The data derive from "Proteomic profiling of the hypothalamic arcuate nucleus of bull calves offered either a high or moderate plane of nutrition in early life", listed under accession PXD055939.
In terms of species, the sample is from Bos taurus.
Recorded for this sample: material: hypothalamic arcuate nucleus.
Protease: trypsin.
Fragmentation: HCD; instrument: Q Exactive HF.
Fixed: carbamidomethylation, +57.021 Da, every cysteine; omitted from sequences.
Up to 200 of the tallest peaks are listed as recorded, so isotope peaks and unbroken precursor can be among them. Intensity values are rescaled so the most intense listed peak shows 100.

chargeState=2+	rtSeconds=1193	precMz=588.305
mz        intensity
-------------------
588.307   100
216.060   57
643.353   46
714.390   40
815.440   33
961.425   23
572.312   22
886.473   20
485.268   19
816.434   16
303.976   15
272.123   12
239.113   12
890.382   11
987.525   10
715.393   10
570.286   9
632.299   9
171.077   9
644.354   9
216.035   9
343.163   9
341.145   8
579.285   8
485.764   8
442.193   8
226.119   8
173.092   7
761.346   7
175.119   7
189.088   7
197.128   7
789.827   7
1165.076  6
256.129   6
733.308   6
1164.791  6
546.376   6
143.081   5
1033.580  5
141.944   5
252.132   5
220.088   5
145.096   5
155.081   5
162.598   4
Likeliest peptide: TSTATAASPNVR, firm, 99%
PTMs: none
Formula: C47H82N16O19
Explained intensity: 56%
Neutral mass: 1174.595 Da
Order taken from the database: T1-S2, S8-V11
Peak annotations: 175.119 = y1+, 572.312 = y5+, 643.353 = y6+, 714.390 = y7+, 815.440 = y8+, 886.473 = y9+, 987.525 = y10+, 189.088 = b2+, 171.077 = b2-H2O+, 272.123 = b3-H2O+, 343.163 = b4-H2O+, 588.307 = precursor++, 143.081 = int. AA, 145.096 = int. TA-CO, 155.081 = int. TA-H2O, 173.092 = int. TA, 256.129 = int. ASP, 644.354 = y6+ 13C, 715.393 = y7+ 13C